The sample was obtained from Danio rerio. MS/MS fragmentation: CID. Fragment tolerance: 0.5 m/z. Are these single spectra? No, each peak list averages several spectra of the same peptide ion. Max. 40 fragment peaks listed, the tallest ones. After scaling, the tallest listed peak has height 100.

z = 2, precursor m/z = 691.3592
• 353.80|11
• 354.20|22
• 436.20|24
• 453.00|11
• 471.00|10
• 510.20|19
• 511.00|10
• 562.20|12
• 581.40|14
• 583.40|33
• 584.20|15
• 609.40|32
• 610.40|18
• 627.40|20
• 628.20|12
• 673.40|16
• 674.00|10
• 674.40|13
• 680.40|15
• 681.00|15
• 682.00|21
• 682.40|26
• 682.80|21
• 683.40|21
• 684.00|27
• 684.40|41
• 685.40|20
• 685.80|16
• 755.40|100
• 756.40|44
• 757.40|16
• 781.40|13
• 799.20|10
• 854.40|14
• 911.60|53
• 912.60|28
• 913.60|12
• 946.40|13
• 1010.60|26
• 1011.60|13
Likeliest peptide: EEIVGVATFFNR (confidence 99%)
Modified residues: none
Formula: C63H96N16O19
Monoisotopic mass: 1380.7038 Da
Bonds covered: 7 of 11
Residues whose order the peaks leave open: E1-I3, F10-R12
Fragment matches:
755.40	y6
911.60	y8
756.40	y6 M+1
684.40	y5
583.40	y4
609.40	b6-H2O
912.60	y8 M+1
1010.60	y9
682.40	precursor-H2O++
436.20	y3
354.20	b3-H2O
685.40	y5 M+1
627.40	b6
680.40	b7-H2O
854.40	y7
1011.60	y9 M+1
946.40	b9
781.40	b8-H2O